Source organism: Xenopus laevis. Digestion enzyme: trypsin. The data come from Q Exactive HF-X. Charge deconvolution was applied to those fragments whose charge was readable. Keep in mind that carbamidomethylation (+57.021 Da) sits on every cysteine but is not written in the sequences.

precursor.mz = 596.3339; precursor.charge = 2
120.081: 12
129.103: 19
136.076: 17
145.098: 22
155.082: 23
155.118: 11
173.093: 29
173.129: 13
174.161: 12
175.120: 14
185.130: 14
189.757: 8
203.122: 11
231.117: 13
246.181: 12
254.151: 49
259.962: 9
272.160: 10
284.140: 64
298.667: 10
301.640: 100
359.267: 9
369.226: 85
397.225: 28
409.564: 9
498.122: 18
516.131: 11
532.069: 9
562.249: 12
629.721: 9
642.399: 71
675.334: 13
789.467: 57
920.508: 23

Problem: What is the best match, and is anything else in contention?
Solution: {"ATVMFPWIVK": "high, 99%"}

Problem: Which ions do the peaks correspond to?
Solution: 120.081: imm F | 129.103: y1-H2O | 145.098: a2 | 155.082: b2-H2O | 173.093: b2 | 246.181: y2 | 254.151: b3-H2O | 272.160: b3 | 359.267: y3 | 397.225: internal PWI | 562.249: internal MFPW | 642.399: y5 | 789.467: y6 | 920.508: y7

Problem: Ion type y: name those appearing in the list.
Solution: y2, y3, y5, y6 and y7.

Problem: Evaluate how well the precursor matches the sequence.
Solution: Against the calculated m/z of 596.3334, the error is +0.9 ppm.